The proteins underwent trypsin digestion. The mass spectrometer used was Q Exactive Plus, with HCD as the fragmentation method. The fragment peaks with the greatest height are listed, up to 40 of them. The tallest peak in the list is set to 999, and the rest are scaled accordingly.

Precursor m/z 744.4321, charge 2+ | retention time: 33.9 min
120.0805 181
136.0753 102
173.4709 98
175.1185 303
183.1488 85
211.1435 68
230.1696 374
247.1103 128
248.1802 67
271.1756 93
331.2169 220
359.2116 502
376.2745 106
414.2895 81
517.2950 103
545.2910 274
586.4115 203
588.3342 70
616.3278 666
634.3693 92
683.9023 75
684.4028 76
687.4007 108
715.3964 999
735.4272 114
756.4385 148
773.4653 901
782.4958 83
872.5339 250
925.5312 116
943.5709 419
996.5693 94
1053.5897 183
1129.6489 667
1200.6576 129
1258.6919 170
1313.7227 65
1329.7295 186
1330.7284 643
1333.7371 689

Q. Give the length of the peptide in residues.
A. Peptide length = 11 residues.

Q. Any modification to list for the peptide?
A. Yes. Modification(s): a TMT 6/10/11-plex tag on the N-terminus.

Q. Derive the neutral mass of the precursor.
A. Taking the proton mass 1.00728 off the m/z and then multiplying by 2 gives 1486.850 Da.

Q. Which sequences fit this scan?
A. [TMT6plex]-EWAVPLAGFIR (0.99)

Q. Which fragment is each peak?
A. 120.0805 [F immonium]; 175.1185 [y1]; 183.1488 [int PL-28]; 211.1435 [int PL]; 230.1696 [intact tag]; 271.1756 [y2-17]; 331.2169 [a1]; 359.2116 [b1]; 517.2950 [a2]; 545.2910 [b2]; 588.3342 [a3]; 616.3278 [b3]; 687.4007 [a4]; 715.3964 [b4]; 735.4272 [parent-18^2+]; 756.4385 [y7-17]; 773.4653 [y7]; 872.5339 [y8]; 925.5312 [b6]; 943.5709 [y9]; 996.5693 [b7]; 1053.5897 [b8]; 1129.6489 [y10]; 1200.6576 [b9]

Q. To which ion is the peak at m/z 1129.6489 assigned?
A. That peak, m/z 1129.6489, is y10: the last 10 residues (WAVPLAGFIR), charge 1+.

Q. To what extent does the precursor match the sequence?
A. Calculated m/z 744.4322 implies an error of -0.2 ppm.

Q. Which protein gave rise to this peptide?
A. Serine hydrolase domain-containing protein (CTHT_0010690, G0S0N8, Chaetomium thermophilum), residues 277 to 287.